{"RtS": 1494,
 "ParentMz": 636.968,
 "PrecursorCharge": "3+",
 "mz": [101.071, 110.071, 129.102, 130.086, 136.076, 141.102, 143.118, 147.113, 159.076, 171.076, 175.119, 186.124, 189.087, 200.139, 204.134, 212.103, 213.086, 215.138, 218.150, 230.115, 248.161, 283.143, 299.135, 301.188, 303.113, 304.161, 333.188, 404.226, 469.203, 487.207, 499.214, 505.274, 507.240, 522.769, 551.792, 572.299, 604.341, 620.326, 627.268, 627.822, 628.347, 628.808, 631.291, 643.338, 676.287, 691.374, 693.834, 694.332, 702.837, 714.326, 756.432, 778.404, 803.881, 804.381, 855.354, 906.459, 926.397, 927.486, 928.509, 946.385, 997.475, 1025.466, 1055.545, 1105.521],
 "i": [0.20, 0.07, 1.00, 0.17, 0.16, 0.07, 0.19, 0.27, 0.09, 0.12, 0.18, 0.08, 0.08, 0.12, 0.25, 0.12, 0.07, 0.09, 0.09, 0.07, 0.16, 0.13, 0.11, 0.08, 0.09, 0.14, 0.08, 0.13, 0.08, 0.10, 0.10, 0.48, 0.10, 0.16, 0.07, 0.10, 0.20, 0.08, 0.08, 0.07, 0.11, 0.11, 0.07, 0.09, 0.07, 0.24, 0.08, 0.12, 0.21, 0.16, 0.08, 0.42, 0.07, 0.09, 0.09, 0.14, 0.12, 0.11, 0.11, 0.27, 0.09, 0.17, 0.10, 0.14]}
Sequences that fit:
- STQTSPGTNEQSSVTASAR [0.99]
Elemental formula: C74H125N25O34
Theoretical neutral mass: 1907.8821 Da
Explained intensity: 34%
Cleavages seen: 10 of 18
Precursor neutral mass: 1907.882 Da
Order not shown by the fragments: S1-T2, Q3-S5, P6-E10, S17-A18
What each peak is: 175.119 is y1; 333.188 is y3; 404.226 is y4; 505.274 is y5; 604.341 is y6; 691.374 is y7; 778.404 is y8; 906.459 is y9; 702.837 is y14(2+); 189.087 is b2; 693.834 is y14-18(2+); 694.332 is y14-17(2+); 171.076 is b2-18; 299.135 is b3-18; 631.291 is precursor-17(3+); 212.103 is internal ASA-18; 230.115 is internal ASA; 499.214 is internal PGTNE; 101.071 is imm(Q)

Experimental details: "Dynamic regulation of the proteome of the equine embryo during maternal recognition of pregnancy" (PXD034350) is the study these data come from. The specimen is from Equus caballus. Recorded for this sample: material: embryo (conceptus). The peptides result from digestion with trypsin. Recorded with HCD fragmentation (instrument: Q Exactive HF).